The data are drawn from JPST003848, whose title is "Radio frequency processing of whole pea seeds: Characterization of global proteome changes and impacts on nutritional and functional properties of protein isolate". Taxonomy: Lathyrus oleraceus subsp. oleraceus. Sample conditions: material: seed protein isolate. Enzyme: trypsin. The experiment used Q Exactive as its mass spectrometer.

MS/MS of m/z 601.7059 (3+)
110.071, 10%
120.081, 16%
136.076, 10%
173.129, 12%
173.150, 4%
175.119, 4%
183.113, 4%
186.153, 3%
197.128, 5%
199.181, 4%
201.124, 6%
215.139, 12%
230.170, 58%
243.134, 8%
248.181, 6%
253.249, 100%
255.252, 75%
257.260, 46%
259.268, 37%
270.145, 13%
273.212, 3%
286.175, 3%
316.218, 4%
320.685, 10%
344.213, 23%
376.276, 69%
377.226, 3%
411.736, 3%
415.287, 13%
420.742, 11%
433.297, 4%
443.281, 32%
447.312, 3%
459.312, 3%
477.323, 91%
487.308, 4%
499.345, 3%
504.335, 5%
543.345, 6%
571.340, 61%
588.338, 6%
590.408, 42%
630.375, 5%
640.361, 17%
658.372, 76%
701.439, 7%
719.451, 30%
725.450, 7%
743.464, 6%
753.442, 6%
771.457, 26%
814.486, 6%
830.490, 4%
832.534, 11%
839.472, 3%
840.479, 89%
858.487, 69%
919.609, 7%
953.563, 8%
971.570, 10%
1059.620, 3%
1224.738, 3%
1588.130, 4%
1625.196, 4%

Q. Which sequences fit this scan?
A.
- (+229.16)-NVQSLSILEITK(+229.16) (confidence 99%)

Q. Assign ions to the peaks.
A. 173.13 -> internal SL-CO | 183.11 -> internal SL-H2O | 197.13 -> internal IT-H2O | 201.12 -> internal SL | 215.14 -> internal IT | 230.17 -> whole tag | 243.13 -> internal LE | 316.22 -> a(1)+ | 344.21 -> b(1)+ | 376.28 -> y(1)+ | 415.29 -> a(2)+ | 443.28 -> b(2)+ | 459.31 -> y(2)-H2O+ | 477.32 -> y(2)+ | 543.35 -> a(3)+ | 571.34 -> b(3)+ | 590.41 -> y(3)+ | 630.38 -> a(4)+ | 640.36 -> b(4)-H2O+ | 658.37 -> b(4)+ | 701.44 -> y(4)-H2O+ | 719.45 -> y(4)+ | 743.46 -> a(5)+ | 753.44 -> b(5)-H2O+ | 771.46 -> b(5)+ | 830.49 -> a(6)+ | 832.53 -> y(5)+ | 840.48 -> b(6)-H2O+ | 858.49 -> b(6)+ | 953.56 -> b(7)-H2O+ | 971.57 -> b(7)+

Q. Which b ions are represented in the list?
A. b1, b2, b3, b4, b5, b6 and b7.

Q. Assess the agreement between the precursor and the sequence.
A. With a calculated m/z of 601.7046, the error comes to +2.2 ppm.